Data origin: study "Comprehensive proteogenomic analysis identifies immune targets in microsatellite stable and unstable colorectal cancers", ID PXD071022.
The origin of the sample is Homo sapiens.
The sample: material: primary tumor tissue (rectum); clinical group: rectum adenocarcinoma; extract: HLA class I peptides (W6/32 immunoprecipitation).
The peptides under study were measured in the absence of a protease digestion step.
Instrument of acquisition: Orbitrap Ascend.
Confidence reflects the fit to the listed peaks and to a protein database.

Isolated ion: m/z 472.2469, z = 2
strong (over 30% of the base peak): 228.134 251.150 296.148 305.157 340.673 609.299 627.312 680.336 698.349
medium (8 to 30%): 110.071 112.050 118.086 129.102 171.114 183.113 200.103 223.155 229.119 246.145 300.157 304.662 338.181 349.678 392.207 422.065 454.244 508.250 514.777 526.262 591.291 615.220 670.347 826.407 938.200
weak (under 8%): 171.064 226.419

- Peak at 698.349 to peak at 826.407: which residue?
  Taking the difference yields 128.058, in agreement with glutamine (Q), residue mass 128.059.

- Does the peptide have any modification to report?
  None.

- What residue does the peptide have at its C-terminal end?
  Valine, written V.

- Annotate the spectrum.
  H immonium 110.07, y1 118.09, int. AQ 200.10, a2 223.16, y2-H2O 228.13, y2-NH3 229.12, y2 246.15, b2 251.15, y3-NH3 300.16, b6-H2O 2+ 305.16, b3 338.18, b7-H2O 2+ 340.67, b7 2+ 349.68, b5-H2O 508.25, b5 526.26, b6-H2O 609.30, b6 627.31, b7-H2O 680.34, b7 698.35, b8 826.41

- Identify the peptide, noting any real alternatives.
  HLSSTTAQV
Certainty: 0.99

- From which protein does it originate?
  T-cell immunoreceptor with Ig and ITIM domains (TIGIT, Q495A1), residues 46 to 54.

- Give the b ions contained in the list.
  b2, b3, b5, b6, b7 and b8.